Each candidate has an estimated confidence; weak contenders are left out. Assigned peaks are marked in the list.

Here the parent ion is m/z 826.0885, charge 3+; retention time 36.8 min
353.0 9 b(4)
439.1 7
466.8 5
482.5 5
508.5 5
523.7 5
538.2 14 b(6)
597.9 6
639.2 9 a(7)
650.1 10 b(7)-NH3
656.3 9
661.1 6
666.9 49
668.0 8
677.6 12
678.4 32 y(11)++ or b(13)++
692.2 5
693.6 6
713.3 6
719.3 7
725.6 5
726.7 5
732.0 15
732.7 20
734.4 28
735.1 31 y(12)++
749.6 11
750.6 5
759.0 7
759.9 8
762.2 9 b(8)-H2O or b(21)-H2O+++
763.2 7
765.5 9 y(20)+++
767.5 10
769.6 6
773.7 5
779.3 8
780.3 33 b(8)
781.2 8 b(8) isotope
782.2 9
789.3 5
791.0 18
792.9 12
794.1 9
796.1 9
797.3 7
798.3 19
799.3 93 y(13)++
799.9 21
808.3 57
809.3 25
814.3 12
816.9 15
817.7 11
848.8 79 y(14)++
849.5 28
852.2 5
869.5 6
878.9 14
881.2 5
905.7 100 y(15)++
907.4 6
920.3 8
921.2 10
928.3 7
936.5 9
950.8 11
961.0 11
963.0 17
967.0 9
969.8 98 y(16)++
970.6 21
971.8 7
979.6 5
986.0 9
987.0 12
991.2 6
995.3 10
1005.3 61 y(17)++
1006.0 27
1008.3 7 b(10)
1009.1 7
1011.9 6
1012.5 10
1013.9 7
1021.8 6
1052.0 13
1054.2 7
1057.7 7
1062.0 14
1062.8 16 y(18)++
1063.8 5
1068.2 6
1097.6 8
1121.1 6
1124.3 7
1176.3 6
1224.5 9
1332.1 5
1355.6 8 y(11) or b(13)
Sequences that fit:
* (-17.03)-QAVANAEIVELPHVMVHDEVHR | near certain, 99%
PTMs: cyclisation to pyroglutamate on the N-terminus; Calculated mass: 2475.2329 Da; Bond coverage: 8 of 21; Protein match: Trigger factor (tig, A0A2T5ILQ5); Protein positions: 294-315; Taxon: Trichococcus patagoniensis; Measured neutral mass: 2475.244 Da

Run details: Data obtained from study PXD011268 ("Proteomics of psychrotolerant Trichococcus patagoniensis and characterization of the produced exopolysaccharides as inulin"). The sample material stems from Trichococcus patagoniensis. Sample conditions: strain: DSM 18806T; material: cells; treatment: growth at 30 °C; extract: French press lysate, in-gel tryptic digest; fraction: gel slice a. Proteolysis was carried out with trypsin. Instrument and fragmentation method: LTQ Orbitrap, CID. Fragment tolerance: 0.5 m/z.